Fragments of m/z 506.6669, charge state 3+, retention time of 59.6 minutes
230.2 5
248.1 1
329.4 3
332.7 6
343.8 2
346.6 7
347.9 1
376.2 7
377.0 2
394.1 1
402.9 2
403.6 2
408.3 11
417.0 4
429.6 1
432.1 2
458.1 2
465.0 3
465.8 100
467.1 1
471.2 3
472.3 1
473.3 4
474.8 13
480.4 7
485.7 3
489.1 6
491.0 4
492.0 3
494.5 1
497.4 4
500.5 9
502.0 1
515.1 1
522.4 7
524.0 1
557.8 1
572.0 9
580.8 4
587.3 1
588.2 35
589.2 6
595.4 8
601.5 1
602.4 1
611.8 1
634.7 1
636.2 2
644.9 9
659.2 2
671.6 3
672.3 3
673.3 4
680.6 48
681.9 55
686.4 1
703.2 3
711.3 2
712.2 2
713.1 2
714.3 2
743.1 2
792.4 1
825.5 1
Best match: [+229.1629]-VK[+229.1629]EDLVK[+229.1629] - 95%
Modifications: a TMT 6/10/11-plex tag on the N-terminus, a TMT 6/10/11-plex tag on K2 and a TMT 6/10/11-plex tag on K7; Chemical formula: C61[13C]12H127N12[15N]3O18; Error: -0.6 ppm; Matched intensity: 43%; Source protein: 480-kDa ankyrinG (Ank3, W6PPR4)
Fragment annotation: b1 = 329.4, y1 = 376.2, y1 isotope = 377.0, b3++ or y5-NH3++ = 408.3, y5++ = 417.0, b4++ = 465.8, b5++ = 522.4, b6++ = 572.0, y3 = 588.2, y3 isotope = 589.2, y6++ = 595.4

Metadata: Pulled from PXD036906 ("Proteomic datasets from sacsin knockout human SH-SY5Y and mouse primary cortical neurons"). Taxon: Mus musculus. Enzyme: trypsin. Fragment ions were generated by CID. Fragment tolerance: 0.5 m/z.